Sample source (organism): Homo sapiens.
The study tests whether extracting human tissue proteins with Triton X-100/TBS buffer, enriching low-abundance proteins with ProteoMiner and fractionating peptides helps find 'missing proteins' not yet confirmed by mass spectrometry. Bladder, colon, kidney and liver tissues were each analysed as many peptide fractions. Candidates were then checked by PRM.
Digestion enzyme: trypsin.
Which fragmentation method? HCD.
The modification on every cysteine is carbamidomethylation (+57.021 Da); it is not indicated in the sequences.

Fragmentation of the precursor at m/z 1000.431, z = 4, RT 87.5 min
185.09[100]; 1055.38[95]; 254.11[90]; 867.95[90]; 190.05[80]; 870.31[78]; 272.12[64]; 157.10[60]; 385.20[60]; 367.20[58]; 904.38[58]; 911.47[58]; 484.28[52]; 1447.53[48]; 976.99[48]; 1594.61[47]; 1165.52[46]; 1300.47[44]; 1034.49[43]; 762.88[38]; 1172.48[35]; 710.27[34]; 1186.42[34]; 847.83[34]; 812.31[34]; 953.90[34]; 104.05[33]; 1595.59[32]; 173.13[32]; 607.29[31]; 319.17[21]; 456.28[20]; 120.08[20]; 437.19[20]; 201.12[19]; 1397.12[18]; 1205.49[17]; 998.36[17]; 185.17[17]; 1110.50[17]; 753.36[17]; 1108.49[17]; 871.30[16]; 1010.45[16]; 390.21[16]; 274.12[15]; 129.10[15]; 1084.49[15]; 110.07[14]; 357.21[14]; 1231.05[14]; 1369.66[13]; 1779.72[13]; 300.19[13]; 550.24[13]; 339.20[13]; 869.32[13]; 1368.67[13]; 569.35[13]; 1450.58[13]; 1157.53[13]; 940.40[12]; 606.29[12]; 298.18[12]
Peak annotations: 319.17: y3, 390.21: y4, 550.24: y5, 710.27: y6, 870.31: y7, 998.36: y8, 1055.38: y9, 1186.42: y10, 1300.47: y11, 1447.53: y12, 1594.61: y13, 185.09: b2, 272.12: b3, 385.20: b4, 484.28: b5, 1110.50: b20++, 254.11: b3-H2O, 367.20: b4-H2O, 157.10: a2, 357.21: a4, 456.28: a5, 173.13: SI-CO internal, 201.12: SI internal, 298.18: PSI internal, 300.19: SIV internal, 104.05: imm. M, 110.07: imm. H, 120.08: imm. F
Top candidate: SPSIVLADADMEHAVEQCHEALFFNMGQCCCAGSR at M+1
Probability correct: 0.90
Modifications: only the fixed ones | Formula: C164H253N49O56S6 | Organism: Homo sapiens | Measured neutral mass: 3997.695 Da (M+1 peak) | Residues the ladder does not order: S1-P2, L6-E20, A21-L22, G33-R35